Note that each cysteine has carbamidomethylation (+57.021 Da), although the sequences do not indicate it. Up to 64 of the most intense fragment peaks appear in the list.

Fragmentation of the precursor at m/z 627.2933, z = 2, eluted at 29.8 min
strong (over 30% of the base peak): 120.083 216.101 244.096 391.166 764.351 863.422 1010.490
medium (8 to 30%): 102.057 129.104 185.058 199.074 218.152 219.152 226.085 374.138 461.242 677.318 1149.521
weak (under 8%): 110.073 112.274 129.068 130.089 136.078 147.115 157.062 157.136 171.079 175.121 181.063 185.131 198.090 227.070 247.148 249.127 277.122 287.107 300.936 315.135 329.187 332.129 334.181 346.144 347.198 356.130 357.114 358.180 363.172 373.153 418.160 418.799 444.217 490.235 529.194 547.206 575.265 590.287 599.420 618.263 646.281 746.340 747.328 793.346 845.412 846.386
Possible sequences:
1. NEFVSSENEAK [99%]
Modified residues: none | Monoisotopic mass: 1252.5572 Da | Precursor mass error: +11.9 ppm | Backbone bonds with an ion: 9 of 10 | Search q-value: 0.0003 | Order not shown by the fragments: N1-E2
Peak annotations:
147.115 → y1+ +K
218.152 → y2+ +A
347.198 → y3+ +E
461.242 → y4+ +N
590.287 → y5+ +E
677.318 → y6+ +S
764.351 → y7+ +S
863.422 → y8+ +V
1010.490 → y9+ +F
244.096 → b2+ +NE
391.166 → b3+ +F
490.235 → b4+ +V
793.346 → b7+ +SSE
129.104 → y1-H2O+
130.089 → y1-NH3+
329.187 → y3-H2O+
444.217 → y4-NH3+
746.340 → y7-H2O+
747.328 → y7-NH3+
845.412 → y8-H2O+
226.085 → b2-H2O+
227.070 → b2-NH3+
373.153 → b3-H2O+
374.138 → b3-NH3+
216.101 → a2+
363.172 → a3+
219.152 → int(FV-CO)
247.148 → int(FV)
249.127 → int(EF-CO)
277.122 → int(EF)
315.135 → int(NEA)
334.181 → int(FVS)
418.160 → int(SSEN)
102.057 → immonium E
120.083 → immonium F

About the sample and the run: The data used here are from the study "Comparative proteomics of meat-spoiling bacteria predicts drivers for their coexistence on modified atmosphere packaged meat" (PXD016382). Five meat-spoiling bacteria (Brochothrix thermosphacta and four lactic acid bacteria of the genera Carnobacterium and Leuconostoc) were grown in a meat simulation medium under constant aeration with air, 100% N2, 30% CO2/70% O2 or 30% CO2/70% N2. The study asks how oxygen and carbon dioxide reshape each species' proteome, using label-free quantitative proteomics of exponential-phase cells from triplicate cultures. Digestion of the proteins employed trypsin. Setup: Q Exactive HF-X, HCD.